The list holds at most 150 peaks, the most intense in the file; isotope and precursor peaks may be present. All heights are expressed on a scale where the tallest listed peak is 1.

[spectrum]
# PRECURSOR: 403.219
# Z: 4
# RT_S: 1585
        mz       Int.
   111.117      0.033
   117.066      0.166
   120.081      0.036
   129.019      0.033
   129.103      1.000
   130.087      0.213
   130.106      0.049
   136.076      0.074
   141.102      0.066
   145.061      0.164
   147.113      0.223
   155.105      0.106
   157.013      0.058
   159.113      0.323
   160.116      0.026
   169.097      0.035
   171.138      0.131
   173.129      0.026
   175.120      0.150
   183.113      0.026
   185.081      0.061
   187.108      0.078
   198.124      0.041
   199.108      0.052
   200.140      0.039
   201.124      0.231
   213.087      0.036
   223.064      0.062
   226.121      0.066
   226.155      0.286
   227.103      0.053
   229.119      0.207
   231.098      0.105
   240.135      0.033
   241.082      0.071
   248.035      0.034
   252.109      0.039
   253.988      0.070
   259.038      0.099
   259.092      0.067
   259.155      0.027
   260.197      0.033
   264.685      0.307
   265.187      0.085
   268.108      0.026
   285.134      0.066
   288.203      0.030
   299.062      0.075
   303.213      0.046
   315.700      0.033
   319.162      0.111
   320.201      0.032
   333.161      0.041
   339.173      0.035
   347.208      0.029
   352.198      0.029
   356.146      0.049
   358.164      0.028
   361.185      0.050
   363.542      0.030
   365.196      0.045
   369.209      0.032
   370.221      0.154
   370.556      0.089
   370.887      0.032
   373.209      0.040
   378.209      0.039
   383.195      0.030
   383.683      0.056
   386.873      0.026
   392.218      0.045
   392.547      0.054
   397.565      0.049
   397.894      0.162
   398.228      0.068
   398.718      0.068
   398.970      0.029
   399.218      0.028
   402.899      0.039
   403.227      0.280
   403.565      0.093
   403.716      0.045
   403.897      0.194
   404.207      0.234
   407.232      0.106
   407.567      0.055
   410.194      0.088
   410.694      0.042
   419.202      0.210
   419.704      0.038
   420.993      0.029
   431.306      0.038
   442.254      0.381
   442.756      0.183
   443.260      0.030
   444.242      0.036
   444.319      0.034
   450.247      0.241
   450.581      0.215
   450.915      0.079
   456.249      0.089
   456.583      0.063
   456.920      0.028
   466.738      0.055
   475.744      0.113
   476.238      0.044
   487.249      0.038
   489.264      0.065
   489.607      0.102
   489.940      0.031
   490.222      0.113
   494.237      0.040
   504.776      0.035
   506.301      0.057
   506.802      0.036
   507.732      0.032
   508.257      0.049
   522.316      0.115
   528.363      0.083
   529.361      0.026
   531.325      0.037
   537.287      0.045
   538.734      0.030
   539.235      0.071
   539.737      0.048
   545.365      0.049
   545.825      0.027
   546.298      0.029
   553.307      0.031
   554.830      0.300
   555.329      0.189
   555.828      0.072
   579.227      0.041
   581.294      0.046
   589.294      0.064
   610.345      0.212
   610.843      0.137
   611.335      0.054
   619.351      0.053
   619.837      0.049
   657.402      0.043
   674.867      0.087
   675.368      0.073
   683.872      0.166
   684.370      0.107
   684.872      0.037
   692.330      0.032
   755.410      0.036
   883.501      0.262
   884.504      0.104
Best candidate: GSVEEPKPEEPKRK - 0.99
Molecular formula: C69H116N20O24 | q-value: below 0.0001 | Order not fixed by the main ion series: G1-S2, P8-E9
Peak identities: 117.066: a2 | 129.103: y1-H2O | 130.087: y1-NH3 | 130.106: y1-H2O isotope | 145.061: b2 | 147.113: y1 | 226.121: b3-H2O | 264.685: y4 2+ | 265.187: y4 2+ isotope | 303.213: y2 | 320.201: y5-H2O 2+ | 356.146: int(EEP) | 358.164: int(VEE) | 370.221: y9 3+ | 370.556: y9 3+ isotope | 370.887: y9 3+ 2nd isotope | 398.718: prec-H2O 4+ | 398.970: prec-H2O 4+ isotope | 399.218: prec-H2O 4+ 2nd isotope | 431.306: y3 | 442.254: y7 2+ | 442.756: y7 2+ isotope | 443.260: y7 2+ 2nd isotope | 456.249: y11 3+ | 456.583: y11 3+ isotope | 456.920: y11 3+ 2nd isotope | 506.301: y8 2+ | 506.802: y8 2+ isotope | 528.363: y4 | 537.287: prec 3+ | 545.825: y9-H2O 2+ | 554.830: y9 2+ | 555.329: y9 2+ isotope | 555.828: y9 2+ 2nd isotope | 581.294: int(PKPEE) | 610.345: y10-H2O 2+ | 610.843: y10-H2O 2+ isotope | 619.351: y10 2+ | 657.402: y5 | 674.867: y11-H2O 2+ | 675.368: y11-H2O 2+ isotope | 683.872: y11 2+ | 684.370: y11 2+ isotope | 684.872: y11 2+ 2nd isotope | 883.501: y7 | 884.504: y7 isotope

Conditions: Organisms in this study: Homo sapiens and Mus musculus. The digest was prepared with trypsin. Acquisition instrument: Q Exactive.